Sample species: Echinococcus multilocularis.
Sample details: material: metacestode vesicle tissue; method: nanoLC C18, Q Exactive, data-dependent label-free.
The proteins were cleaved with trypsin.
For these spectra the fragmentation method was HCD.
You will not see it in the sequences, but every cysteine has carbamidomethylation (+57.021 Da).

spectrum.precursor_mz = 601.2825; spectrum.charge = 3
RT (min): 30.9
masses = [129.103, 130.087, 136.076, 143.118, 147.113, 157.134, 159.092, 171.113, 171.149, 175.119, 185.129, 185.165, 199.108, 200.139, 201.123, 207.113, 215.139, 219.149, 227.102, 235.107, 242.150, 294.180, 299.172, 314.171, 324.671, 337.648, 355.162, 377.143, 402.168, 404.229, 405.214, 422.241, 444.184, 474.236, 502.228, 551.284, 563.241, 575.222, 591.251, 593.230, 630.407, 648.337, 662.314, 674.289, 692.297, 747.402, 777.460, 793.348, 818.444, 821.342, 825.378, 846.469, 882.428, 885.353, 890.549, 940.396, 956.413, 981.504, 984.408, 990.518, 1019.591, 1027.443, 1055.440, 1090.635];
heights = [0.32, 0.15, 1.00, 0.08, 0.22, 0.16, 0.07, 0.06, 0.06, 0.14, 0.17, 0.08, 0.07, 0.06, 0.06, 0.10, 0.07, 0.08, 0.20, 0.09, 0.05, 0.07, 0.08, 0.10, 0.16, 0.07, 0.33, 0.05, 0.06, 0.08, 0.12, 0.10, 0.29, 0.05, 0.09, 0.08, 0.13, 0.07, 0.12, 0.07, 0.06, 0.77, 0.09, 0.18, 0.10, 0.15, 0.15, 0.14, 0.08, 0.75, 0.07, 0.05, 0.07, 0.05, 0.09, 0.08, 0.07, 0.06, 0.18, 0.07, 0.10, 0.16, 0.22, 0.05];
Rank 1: RDGDFTEYAVPEQFK
Confidence: high, 99%
Formula: C81H116N20O27 | Calculated monoisotopic mass: 1800.8319 Da | Cleavages seen: 11 of 14 | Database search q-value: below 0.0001 | Protein: Adenylyl cyclase-associated protein (EmuJ_000897100, A0A068YG57) | Taxon: Echinococcus multilocularis
Ion assignments:
- 129.103: y_1-H2O
- 130.087: y_1-NH3
- 136.076: immonium Y
- 143.118: internal AV-CO
- 147.113: y_1
- 171.113: internal AV
- 199.108: internal PE-CO
- 207.113: internal YA-CO
- 227.102: internal PE
- 235.107: internal YA
- 294.180: y_2
- 324.671: y_5^2
- 337.648: b_6-H2O^2
- 355.162: internal PEQ
- 402.168: b_7-H2O^2
- 404.229: y_3-H2O
- 405.214: y_3-NH3
- 422.241: y_3
- 444.184: b_4
- 502.228: internal PEQF
- 551.284: y_4
- 591.251: b_5
- 648.337: y_5
- 674.289: b_6-H2O
- 692.297: b_6
- 747.402: y_6
- 793.348: a_7
- 818.444: y_7
- 821.342: b_7
- 956.413: a_8
- 981.504: y_8
- 984.408: b_8
- 1027.443: a_9
- 1055.440: b_9